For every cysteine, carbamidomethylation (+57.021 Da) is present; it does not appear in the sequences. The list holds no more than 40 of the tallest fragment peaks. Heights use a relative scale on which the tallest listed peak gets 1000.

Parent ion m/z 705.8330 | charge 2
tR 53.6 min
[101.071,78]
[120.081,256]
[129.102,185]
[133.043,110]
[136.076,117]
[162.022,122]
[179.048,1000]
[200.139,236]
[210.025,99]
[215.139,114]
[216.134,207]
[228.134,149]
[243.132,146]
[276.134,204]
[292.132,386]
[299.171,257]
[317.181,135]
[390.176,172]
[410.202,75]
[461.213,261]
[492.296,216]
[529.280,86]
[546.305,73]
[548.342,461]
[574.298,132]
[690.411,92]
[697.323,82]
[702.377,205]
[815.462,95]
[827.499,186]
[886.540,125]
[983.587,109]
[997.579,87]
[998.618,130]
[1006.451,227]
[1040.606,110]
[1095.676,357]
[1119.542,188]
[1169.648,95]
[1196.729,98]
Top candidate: NLNEKDYELLC, 0.99
Calculated monoisotopic mass: 1409.6497 Da
Precursor neutral mass: 1409.651 Da
Peptide ends: one end was not made by the enzyme
Order not fixed by the main ion series: N1-L2, N3-D6, Y7-E8
Fragment matches: imm C(cam) at 133.043, imm Y at 136.076, y1 at 179.048, a2 at 200.139, b2 at 228.134, y2 at 292.132, y5 at 697.323, b8 at 1006.451, b9 at 1119.542

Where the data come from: The sample was obtained from Homo sapiens. Conditions of this sample: material: nasal mucosa tissue; clinical group: chronic rhinosinusitis. enzyme=trypsin. The fragmentation method was HCD, and the measurements were made on Q Exactive HF.